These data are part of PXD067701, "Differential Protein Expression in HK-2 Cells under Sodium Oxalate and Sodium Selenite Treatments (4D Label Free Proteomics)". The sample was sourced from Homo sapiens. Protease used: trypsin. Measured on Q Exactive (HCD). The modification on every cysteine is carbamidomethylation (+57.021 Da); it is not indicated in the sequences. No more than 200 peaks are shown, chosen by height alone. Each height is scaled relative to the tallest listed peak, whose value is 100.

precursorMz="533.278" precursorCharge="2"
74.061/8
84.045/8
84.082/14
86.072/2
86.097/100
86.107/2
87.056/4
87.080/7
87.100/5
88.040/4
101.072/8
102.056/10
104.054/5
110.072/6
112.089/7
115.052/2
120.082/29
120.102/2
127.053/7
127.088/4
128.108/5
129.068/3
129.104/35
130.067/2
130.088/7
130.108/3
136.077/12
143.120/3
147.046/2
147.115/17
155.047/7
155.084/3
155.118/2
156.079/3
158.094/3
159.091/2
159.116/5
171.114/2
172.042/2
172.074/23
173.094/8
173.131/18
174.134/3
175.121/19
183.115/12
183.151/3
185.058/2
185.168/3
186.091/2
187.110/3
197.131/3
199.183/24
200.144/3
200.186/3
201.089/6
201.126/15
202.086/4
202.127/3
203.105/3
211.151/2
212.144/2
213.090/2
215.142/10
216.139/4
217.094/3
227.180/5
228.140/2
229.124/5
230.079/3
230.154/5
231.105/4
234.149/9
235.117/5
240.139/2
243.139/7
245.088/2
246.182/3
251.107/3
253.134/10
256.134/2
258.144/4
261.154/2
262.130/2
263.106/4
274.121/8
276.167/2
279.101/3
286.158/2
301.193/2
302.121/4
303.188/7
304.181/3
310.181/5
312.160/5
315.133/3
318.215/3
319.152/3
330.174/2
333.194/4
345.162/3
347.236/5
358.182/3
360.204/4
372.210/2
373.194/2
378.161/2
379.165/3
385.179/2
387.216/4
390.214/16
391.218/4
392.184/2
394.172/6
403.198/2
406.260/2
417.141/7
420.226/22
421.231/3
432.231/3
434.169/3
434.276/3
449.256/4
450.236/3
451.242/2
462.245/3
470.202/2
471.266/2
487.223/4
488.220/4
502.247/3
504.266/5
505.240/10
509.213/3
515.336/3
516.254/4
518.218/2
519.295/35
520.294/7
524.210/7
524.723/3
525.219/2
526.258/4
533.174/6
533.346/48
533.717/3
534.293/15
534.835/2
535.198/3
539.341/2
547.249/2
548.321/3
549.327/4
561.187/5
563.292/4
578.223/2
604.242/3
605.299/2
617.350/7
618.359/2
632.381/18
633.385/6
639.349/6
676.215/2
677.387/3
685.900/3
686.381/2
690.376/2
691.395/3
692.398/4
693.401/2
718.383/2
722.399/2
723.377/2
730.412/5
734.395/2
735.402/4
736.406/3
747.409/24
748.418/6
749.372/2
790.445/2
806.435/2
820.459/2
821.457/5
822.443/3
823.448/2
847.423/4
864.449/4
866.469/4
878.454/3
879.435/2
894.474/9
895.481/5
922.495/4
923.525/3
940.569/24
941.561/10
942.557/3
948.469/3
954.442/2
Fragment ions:
  175.121 y1
  333.194 y3
  420.226 y4
  519.295 y5
  632.381 y6
  747.409 y7
  894.474 y8
  172.074 b2
  434.169 b4
  158.094 y1-NH3
  403.198 y4-NH3
  155.047 b2-NH3
  302.121 b3-NH3
  74.061 imm. T
  86.097 imm. L/I
  87.056 imm. N
  88.040 imm. D
  112.089 imm. R-NH3
  120.082 imm. F
  421.231 y4 isotope
  520.294 y5 isotope
  633.385 y6 isotope
  748.418 y7 isotope
  895.481 y8 isotope
Matches: {"GNFDIVSGTR": 0.99}
PTMs: none | Molecular formula: C45H72N14O16 | Intensity explained: 29% | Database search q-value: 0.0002 | Source protein: Dolichol-phosphate mannosyltransferase subunit 1 (DPM1, O60762) | Protein's organism: Homo sapiens | Peptide ends: one end was not made by the enzyme